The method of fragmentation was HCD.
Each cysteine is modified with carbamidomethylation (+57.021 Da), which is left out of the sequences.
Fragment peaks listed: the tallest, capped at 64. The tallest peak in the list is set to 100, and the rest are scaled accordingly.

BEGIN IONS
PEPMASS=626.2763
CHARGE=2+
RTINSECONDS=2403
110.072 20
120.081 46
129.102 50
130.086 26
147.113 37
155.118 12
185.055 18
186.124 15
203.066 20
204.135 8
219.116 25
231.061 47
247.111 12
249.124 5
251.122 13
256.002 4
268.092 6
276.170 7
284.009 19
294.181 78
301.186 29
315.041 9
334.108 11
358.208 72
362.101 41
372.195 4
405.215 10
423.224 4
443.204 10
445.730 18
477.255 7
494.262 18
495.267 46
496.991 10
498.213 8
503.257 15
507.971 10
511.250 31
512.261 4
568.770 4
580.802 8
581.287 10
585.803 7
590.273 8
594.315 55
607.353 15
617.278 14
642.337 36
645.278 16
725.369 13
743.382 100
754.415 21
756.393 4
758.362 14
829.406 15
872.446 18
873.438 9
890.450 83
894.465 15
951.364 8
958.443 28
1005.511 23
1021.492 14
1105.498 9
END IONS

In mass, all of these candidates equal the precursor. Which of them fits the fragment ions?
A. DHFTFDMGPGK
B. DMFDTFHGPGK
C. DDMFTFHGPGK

Choose C, DDMFTFHGPGK. Matched ions (b and y): 6 for A, 10 for B and 15 for C.

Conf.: 0.99
Interpreted peaks: y1 = 147.11 | y2 = 204.14 | y3 = 301.19 | y4 = 358.21 | y5 = 495.27 | y6 = 642.34 | y7 = 743.38 | y7²⁺ = 372.20 | y8 = 890.45 | y8²⁺ = 445.73 | y9 = 1021.49 | y9²⁺ = 511.25 | b2 = 231.06 | b3 = 362.10 | b8 = 951.36 | y1-H2O = 129.10 | y1-NH3 = 130.09 | y2-H2O = 186.12 | y7-H2O = 725.37 | y8-H2O = 872.45 | a2 = 203.07 | a3 = 334.11 | int(FT) = 249.12 | int(TFHG) = 443.20 | Imm-H = 110.07 | Imm-F = 120.08